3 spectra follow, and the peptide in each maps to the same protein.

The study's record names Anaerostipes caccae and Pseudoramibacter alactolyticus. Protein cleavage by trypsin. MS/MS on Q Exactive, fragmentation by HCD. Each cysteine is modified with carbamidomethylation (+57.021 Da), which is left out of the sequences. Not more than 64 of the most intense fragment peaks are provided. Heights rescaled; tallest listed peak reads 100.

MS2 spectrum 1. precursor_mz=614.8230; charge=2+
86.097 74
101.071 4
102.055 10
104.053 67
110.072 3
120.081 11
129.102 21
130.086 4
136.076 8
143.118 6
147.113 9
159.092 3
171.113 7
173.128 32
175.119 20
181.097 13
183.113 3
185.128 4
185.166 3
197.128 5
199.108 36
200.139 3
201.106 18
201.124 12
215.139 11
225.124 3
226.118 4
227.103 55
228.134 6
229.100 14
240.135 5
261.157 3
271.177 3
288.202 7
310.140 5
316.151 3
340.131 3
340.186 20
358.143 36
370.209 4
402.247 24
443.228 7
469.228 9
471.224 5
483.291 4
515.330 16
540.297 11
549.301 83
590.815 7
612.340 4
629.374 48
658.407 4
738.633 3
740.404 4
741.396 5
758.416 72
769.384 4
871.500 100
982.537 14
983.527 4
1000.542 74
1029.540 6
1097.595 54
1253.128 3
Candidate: MPELENINIR
Probability: 0.99
Competing matches: none
Ions assigned:
immonium L/I: 86.097
immonium E: 102.055
immonium M: 104.053
y1: 175.119
internal PE-CO: 199.108
internal NI-CO: 200.139
a2: 201.106
internal PE: 227.103
internal NI: 228.134
b2: 229.100
y2-NH3: 271.177
y2: 288.202
b3-H2O: 340.131
internal PEL: 340.186
b3: 358.143
y3: 402.247
internal PELE: 469.228
b4: 471.224
y4: 515.330
y9-H2O++: 540.297
y9++: 549.301
y5-NH3: 612.340
y5: 629.374
y6-H2O: 740.404
y6-NH3: 741.396
y6: 758.416
y7: 871.500
y8-H2O: 982.537
y8: 1000.542
y9: 1097.595

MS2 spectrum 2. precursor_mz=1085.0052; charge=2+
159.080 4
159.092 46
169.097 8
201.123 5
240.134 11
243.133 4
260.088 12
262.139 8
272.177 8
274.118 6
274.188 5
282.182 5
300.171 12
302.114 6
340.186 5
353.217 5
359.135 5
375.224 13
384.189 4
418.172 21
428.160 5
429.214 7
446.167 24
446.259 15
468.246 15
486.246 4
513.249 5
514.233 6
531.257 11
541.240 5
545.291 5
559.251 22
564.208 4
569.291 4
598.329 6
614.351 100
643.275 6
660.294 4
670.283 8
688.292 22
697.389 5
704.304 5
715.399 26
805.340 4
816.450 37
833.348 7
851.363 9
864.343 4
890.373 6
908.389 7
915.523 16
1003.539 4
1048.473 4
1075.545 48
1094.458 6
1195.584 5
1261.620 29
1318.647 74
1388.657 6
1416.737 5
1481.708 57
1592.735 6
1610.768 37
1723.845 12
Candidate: SGDWLEYGWCVTTPAALDK
Probability: 0.99
Competing matches: none
Ions assigned:
immonium W: 159.092
internal PA: 169.097
internal VT: 201.123
internal PAA: 240.134
internal LE: 243.133
b3: 260.088
y2: 262.139
internal WL-CO: 272.177
internal DW-CO: 274.118
internal WL: 300.171
internal DW: 302.114
internal PAAL: 353.217
internal GDW: 359.135
y3: 375.224
a4: 418.172
b4-H2O: 428.160
internal WLE: 429.214
b4: 446.167
y4: 446.259
internal PAALD: 468.246
a5: 531.257
b5-H2O: 541.240
b5: 559.251
y6: 614.351
b6-H2O: 670.283
b6: 688.292
y7-H2O: 697.389
y7: 715.399
y8: 816.450
b7-H2O: 833.348
b7: 851.363
b8-H2O: 890.373
y9: 915.523
y10: 1075.545
b9: 1094.458
y11: 1261.620
y12: 1318.647
y13: 1481.708
y14-H2O: 1592.735
y15: 1723.845

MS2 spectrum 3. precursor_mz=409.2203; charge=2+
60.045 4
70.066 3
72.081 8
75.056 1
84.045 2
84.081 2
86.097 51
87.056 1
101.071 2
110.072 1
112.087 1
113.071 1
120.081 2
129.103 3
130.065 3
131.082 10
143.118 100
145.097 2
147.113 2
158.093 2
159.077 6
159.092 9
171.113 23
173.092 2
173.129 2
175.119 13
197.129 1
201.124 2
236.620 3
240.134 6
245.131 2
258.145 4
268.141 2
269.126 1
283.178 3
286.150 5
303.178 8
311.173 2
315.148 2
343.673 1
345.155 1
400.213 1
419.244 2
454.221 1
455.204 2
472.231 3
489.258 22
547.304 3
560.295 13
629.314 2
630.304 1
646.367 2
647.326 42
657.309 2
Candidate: GLSAWQR
Probability: 0.99
Competing matches: none
Ions assigned:
immonium S: 60.045
immonium Q-NH3: 84.045
immonium L/I: 86.097
immonium Q: 101.071
immonium R-NH3: 112.087
internal SA-CO: 131.082
a2: 143.118
y1-NH3: 158.093
internal SA: 159.077
immonium W: 159.092
b2: 171.113
internal LS-CO: 173.129
y1: 175.119
internal LS: 201.124
b3-H2O: 240.134
b3: 258.145
y2-NH3: 286.150
y2: 303.178
b4-H2O: 311.173
internal WQ: 315.148
internal SAW: 345.155
precursor-H2O++: 400.213
y3-NH3: 472.231
y3: 489.258
y4: 560.295
y5-H2O: 629.314
y5-NH3: 630.304
y5: 647.326

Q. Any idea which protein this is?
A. Butyryl-CoA:acetate CoA-transferase (ANACAC_01149, B0MC58, Anaerostipes caccae).

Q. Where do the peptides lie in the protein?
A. SGDWLEYGWCVTTPAALDK (23-41), MPELENINIR (47-56), GLSAWQR (409-415).

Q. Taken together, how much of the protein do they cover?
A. A total of 36 of 446 residues (8%).